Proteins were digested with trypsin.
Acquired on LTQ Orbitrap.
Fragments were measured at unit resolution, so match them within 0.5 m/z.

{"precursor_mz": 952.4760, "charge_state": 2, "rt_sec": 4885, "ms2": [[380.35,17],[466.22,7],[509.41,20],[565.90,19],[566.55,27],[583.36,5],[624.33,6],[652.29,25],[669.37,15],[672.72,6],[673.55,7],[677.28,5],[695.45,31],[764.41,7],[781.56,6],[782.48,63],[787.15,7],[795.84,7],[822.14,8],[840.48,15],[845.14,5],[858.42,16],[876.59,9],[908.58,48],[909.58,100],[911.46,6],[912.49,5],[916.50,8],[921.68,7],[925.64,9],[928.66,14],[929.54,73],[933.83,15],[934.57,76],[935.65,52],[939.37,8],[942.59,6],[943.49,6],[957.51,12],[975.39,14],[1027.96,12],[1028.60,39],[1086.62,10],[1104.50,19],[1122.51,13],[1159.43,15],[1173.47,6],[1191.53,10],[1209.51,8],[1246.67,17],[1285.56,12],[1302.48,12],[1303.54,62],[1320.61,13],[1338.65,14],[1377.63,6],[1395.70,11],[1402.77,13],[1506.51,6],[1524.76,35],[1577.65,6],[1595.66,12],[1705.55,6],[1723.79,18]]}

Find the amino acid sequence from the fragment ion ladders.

The neutral mass of the precursor (m/z 952.4760, 2+) is 1902.937 Da.

The y ladder begins at 19.018 (water plus a proton) and is read from the C-terminus:
y ion 380.35: +361.33 = an open gap
y ion 509.41: +129.06 = E
y ion 566.55: +57.14 = G
y ion 695.45: +128.90 = E
y ion 782.48: +87.03 = S
y ion 929.54: +147.06 = F
y ion 1028.60: +99.06 = V
y ion 1159.43: +130.83 = M
y ion 1246.67: +87.24 = S
y ion 1303.54: +56.87 = G
y ion 1402.77: +99.23 = V
End of the y ladder to MH+: 501.17 = an open gap

b ladder, read from the N-terminal end, beginning with a proton (1.007):
b ion 876.59: +875.58 = an open gap
b ion 975.39: +98.80 = V
b ion 1122.51: +147.12 = F
b ion 1209.51: +87.00 = S
b ion 1338.65: +129.14 = E
b ion 1395.70: +57.05 = G
b ion 1524.76: +129.06 = E
b ion 1595.66: +70.90 = A
b ion 1723.79: +128.13 = K/Q
Delta (MH+ - H2O - last b): 162.14 = an open gap

Combined: <501.17>VGSMVFSEGEA(K/Q)<162.14>. These steps give only the mass of each gap.

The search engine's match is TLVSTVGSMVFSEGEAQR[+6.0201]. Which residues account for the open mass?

TLVST weighs 501.280, for the gap of 501.17.
R[+6.0201] weighs 162.121, for the gap of 162.14.
The peptide's calculated mass is 1902.945 Da.

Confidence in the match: 99%
Ion assignments:
y8 929.54
y7 782.48
y12 1303.54
y9 1028.60
b15 1524.76
y6 695.45
y5 566.55
y12²⁺ 652.29
y4 509.41
b17 1723.79
y11 1246.67
y3 380.35
b9-H2O 858.42
y10 1159.43
b10 975.39
b13 1338.65
b13-H2O 1320.61
b11 1122.51
y13 1402.77
b16 1595.66
b10-H2O 957.51
b14 1395.70
b9 876.59
b12 1209.51
y15-H2O²⁺ 787.15
y15²⁺ 795.84
y7-H2O 764.41
y8-H2O 911.46
b16-H2O 1577.65
b14-H2O 1377.63
b6-H2O 583.36
y6-H2O 677.28